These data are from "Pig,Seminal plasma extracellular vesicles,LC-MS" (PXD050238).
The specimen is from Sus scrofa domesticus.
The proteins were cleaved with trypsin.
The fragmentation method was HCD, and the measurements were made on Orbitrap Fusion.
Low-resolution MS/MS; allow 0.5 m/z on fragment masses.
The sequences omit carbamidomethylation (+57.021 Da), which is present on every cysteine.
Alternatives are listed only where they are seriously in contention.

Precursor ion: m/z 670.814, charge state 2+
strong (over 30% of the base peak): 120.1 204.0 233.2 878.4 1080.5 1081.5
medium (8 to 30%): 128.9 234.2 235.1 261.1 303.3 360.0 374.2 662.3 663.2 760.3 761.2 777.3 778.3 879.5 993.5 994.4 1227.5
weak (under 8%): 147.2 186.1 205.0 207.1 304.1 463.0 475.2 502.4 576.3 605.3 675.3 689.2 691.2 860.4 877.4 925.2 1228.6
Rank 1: IFSDTDCQAVGK
Match confidence: secure, 99%
Runners-up: -
Intensity explained: 67%
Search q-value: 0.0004
Order not shown by the fragments: D6-C7
Peak identities: 120.1 F immonium, 128.9 y1-H2O, 147.2 y1, 186.1 y2-H2O, 204.0 y2, 233.2 a2, 261.1 b2, 303.3 y3, 374.2 y4, 463.0 b4, 502.4 y5, 605.3 y11-H2O++, 760.3 y7-NH3, 777.3 y7, 860.4 y8-H2O, 878.4 y8, 879.5 y8 isotope, 993.5 y9, 1080.5 y10, 1227.5 y11, 1228.6 y11 isotope